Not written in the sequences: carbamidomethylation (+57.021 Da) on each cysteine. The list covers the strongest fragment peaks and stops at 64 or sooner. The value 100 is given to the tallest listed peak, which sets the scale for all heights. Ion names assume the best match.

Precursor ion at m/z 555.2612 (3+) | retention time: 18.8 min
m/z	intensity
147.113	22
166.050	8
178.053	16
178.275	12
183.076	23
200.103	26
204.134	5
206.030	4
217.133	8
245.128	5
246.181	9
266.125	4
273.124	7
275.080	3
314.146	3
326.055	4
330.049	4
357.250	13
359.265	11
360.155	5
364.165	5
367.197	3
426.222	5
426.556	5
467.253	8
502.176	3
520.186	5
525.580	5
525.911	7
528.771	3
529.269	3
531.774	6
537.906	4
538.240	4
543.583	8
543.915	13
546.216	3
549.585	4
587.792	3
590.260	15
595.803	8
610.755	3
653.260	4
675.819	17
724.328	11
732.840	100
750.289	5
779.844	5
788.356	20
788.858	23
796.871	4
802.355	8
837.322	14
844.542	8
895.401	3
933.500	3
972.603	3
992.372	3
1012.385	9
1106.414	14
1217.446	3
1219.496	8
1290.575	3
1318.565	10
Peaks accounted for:
147.113	y1
183.076	b2-NH3
200.103	b2
246.181	y2
275.080	int(NC)
314.146	b3
359.265	y3
467.253	y8++
531.774	y9++
549.585	parent-NH3+++
595.803	y10++
653.260	b11++
675.819	y11++
724.328	y12-NH3++
732.840	y12++
788.356	y13-NH3++
788.858	y13-NH3++ iso1
796.871	y13++
933.500	y8
Call: AQNCQESRESDLVK (secure)
Modified residues: only the fixed ones | Calculated monoisotopic mass: 1662.7631 Da | Precursor mass error: -0.8 ppm | Intensity explained: 51% | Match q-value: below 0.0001 | Source protein: CWF19-like protein 2 (CWF19L2, Q2TBE0) | Organism: Homo sapiens | Precursor neutral mass: 1662.762 Da

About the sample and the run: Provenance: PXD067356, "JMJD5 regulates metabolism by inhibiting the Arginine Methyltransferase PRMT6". Species in the dataset: Homo sapiens and Mus musculus. The peptides result from digestion with trypsin. Measured on Orbitrap Fusion Lumos (HCD).